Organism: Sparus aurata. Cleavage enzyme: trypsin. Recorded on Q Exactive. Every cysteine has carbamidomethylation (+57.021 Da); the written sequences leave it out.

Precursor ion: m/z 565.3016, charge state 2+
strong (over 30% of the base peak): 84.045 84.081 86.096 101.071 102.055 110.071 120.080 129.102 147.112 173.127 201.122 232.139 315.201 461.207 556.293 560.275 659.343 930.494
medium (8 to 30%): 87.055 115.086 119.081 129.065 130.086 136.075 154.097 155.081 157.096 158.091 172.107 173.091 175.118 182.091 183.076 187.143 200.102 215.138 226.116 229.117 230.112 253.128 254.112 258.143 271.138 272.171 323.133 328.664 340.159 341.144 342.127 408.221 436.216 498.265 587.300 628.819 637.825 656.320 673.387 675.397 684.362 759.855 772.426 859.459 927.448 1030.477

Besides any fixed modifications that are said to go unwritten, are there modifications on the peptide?
None.

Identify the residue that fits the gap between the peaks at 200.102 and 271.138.
Observed 71.036, residue mass 71.037, matched to alanine (A).

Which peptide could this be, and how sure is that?
QAASLVVGGDGR
How sure: 0.99
Alternative assignments: -

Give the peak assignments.
86.096 [L/I immonium], 560.275 [y(6)], 84.045 [Q-NH3 immonium], 232.139 [y(2)], 129.102 [int(VG-CO)], 101.071 [a(1)], 659.343 [y(7)], 461.207 [y(5)], 556.293 [precursor-H2O++], 930.494 [y(10)], 173.127 [int(SL-CO)], 201.122 [int(SL)], 175.118 [y(1)], 859.459 [y(9)], 172.107 [a(2)], 230.112 [int(AAS)], 182.091 [b(2)-H2O], 200.102 [b(2)], 772.426 [y(8)], 271.138 [b(3)], 341.144 [b(4)-NH3], 254.112 [b(3)-NH3], 183.076 [b(2)-NH3], 340.159 [b(4)-H2O], 157.096 [int(VG)], 158.091 [y(1)-NH3], 253.128 [b(3)-H2O]

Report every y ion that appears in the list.
y1, y2, y5, y6, y7, y8, y9 and y10.

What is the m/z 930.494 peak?
That peak, m/z 930.494, is y(10): the last 10 residues (ASLVVGGDGR), charge 1+.

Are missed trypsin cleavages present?
No.

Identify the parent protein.
Phosphoglucomutase 1 (efcab7, A0A671W698), residues 113 to 124.